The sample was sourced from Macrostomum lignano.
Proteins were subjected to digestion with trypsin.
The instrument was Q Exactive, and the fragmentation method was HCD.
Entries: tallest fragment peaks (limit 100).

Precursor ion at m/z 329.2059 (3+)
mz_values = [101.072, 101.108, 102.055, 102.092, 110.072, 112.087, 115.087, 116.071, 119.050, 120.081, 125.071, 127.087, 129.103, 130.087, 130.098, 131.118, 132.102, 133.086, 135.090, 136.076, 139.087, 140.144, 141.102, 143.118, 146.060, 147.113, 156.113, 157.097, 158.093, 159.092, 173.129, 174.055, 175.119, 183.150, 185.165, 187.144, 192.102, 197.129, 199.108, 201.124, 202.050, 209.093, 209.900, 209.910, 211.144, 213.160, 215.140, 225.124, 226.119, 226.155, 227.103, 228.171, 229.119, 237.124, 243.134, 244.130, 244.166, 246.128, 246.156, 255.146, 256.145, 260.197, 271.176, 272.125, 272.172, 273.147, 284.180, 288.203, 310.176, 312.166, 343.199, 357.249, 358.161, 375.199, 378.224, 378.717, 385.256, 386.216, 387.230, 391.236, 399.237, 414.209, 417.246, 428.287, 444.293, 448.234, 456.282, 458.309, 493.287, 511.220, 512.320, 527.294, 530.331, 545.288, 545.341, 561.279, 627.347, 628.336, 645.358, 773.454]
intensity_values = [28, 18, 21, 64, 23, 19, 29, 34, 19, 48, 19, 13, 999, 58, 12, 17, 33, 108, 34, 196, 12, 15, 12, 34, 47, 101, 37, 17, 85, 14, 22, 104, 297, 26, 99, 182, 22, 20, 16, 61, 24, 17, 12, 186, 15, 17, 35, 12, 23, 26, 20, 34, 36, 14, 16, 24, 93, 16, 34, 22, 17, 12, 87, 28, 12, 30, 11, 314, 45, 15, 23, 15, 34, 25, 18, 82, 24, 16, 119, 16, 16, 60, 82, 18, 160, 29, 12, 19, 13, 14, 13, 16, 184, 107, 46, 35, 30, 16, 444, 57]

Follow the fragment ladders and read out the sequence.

The precursor has m/z 329.2059 and charge 3+, which gives a neutral mass of 984.596 Da.

Here is the y series, read from the C-terminus and starting from water plus a proton (19.018):
y1 175.119: +156.101 = R
y2 288.203: +113.084 = L/I
y3 417.246: +129.043 = E
y4 530.331: +113.085 = L/I
y5 645.358: +115.027 = D
y6 773.454: +128.096 = K
Interval from the last y ion to the full peptide (MH+): 212.15 = possibly L/I + V

b series, read from the N-terminus, starting from a proton (1.007):
b2 213.160: +212.153 = possibly L/I + V
b4 456.282: +243.122 = possibly D + K, or R + S

These steps get as far as (212.153 Da)KDLELR, leaving the gaps open. Leu and Ile weigh the same, so both are written L.

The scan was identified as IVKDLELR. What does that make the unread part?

212.153 Da is IV, whose residues add up to 212.152.
Total: 984.597 Da calculated, 984.596 Da from the precursor.

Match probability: 99%
Fragment assignments: 101.108: imm K; 102.055: imm E; 112.087: imm R-NH3; 158.093: y1-NH3; 175.119: y1; 185.165: a2; 213.160: b2; 271.176: y2-NH3; 288.203: y2; 343.199: int(VKD); 358.161: int(DLE); 378.224: y6-H2O^2; 378.717: y6-NH3^2; 387.230: y6^2; 399.237: y3-H2O; 417.246: y3; 428.287: a4; 456.282: b4; 512.320: y4-H2O; 530.331: y4; 627.347: y5-H2O; 628.336: y5-NH3; 645.358: y5; 773.454: y6